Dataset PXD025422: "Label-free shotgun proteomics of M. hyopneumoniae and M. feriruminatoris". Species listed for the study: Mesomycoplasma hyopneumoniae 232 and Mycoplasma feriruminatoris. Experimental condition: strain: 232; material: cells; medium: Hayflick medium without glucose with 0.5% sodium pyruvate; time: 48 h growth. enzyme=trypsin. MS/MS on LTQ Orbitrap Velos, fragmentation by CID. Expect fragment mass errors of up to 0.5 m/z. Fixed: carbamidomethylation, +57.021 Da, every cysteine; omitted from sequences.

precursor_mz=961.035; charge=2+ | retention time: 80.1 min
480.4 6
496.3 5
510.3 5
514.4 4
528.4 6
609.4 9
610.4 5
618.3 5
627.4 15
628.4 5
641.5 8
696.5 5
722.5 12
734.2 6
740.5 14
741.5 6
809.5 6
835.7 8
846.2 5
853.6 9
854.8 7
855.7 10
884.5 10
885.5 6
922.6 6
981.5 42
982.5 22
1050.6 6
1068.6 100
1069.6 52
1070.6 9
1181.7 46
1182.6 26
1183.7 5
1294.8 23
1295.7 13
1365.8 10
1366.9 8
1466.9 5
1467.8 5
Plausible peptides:
1) VIIETALLSPHEIADATK [99%]
Formula: C86H145N21O28
Calculated mass: 1920.0568 Da
Share of listed intensity explained: 86%
Protein match: Deoxyribose-phosphate aldolase (deoC, Q600B2)
Position in protein: 123-140
Taxon: Mesomycoplasma hyopneumoniae
Neutral mass: 1920.055 Da
Fragment matches: a5 at 528.4 | b6-H2O at 609.4 | y6 at 618.3 | b6 at 627.4 | b6 isotope at 628.4 | b7-H2O at 722.5 | y14++ at 734.2 | b7 at 740.5 | b7 isotope at 741.5 | b8-H2O at 835.7 | y16-H2O++ at 846.2 | b8 at 853.6 | y8 at 884.5 | y8 isotope at 885.5 | b9-H2O at 922.6 | y9 at 981.5 | y9 isotope at 982.5 | y10-H2O at 1050.6 | y10 at 1068.6 | y10 isotope at 1069.6 | y11 at 1181.7 | y11 isotope at 1182.6 | y12 at 1294.8 | y12 isotope at 1295.7 | y13 at 1365.8 | y13 isotope at 1366.9 | y14 at 1466.9 | y14 isotope at 1467.8